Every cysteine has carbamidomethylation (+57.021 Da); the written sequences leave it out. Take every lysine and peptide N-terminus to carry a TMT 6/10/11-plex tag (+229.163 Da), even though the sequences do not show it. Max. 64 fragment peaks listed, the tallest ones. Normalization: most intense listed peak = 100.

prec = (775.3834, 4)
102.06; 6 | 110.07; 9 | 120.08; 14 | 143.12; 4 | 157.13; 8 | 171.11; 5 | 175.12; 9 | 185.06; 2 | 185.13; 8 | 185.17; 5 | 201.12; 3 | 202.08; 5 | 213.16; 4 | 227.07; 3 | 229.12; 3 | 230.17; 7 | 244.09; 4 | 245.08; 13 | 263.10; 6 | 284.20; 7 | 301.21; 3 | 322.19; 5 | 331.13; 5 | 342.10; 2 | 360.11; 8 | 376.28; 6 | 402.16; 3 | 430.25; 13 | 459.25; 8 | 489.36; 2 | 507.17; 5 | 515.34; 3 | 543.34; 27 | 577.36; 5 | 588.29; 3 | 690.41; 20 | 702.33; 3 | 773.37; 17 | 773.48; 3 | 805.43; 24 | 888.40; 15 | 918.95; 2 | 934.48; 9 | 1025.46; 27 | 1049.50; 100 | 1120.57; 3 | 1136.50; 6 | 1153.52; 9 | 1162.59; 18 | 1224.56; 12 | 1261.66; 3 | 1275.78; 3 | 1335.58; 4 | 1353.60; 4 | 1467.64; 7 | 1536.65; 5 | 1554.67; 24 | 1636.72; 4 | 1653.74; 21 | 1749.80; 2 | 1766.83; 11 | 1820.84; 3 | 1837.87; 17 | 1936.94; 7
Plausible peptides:
1. AEIFDEDIVAIVSNEAQHDANEHFR	confident, 99%
Modifications: only the fixed ones; Theoretical neutral mass: 3097.4944 Da; Error: +3.3 ppm; Intensity explained: 95%; Bonds covered: 24 of 24; Protein: 2-isopropylmalate synthase (leuA, Q0KCT8); Species: Cupriavidus necator; Measured neutral mass: 3097.504 Da; Residues whose order the peaks leave open: none
Peak assignments: 102.06 [E immonium], 110.07 [H immonium], 120.08 [F immonium], 143.12 [VA-28 internal], 157.13 [AI-28 internal], 171.11 [VA internal], 175.12 [y1], 185.13 [AI internal], 185.17 [IV-28 internal], 201.12 [DI-28 internal], 202.08 [SN internal], 213.16 [IV internal], 227.07 [DE-18 internal], 229.12 [DI internal], 230.17 [tag ion], 244.09 [NE internal], 245.08 [DE internal], 263.10 [FD internal], 284.20 [IVA internal], 301.21 [b1], 322.19 [y2], 331.13 [SNE internal], 342.10 [DED-18 internal], 360.11 [DED internal], 402.16 [SNEA internal], 430.25 [b2], 459.25 [y3], 507.17 [FDED internal], 515.34 [a3], 543.34 [b3], 588.29 [y4], 690.41 [b4], 702.33 [y5], 773.37 [y6], 805.43 [b5], 888.40 [y7], 934.48 [b6], 1025.46 [y8], 1049.50 [b7], 1136.50 [y9-17], 1153.52 [y9], 1162.59 [b8], 1224.56 [y10], 1261.66 [b9], 1335.58 [y11-18], 1353.60 [y11], 1467.64 [y12], 1536.65 [y13-18], 1554.67 [y13], 1636.72 [y14-17], 1653.74 [y14], 1749.80 [y15-17], 1766.83 [y15], 1820.84 [y16-17], 1837.87 [y16], 1936.94 [y17]

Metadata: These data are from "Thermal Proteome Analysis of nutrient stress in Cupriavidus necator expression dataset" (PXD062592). Organism of origin: Cupriavidus necator H16. Conditions of this sample: strain: H16; material: cells. The proteins underwent trypsin digestion. Mass spectrometer used: Q Exactive. Multiply charged fragments may be listed at their singly charged m/z, since the data were charge-deconvoluted.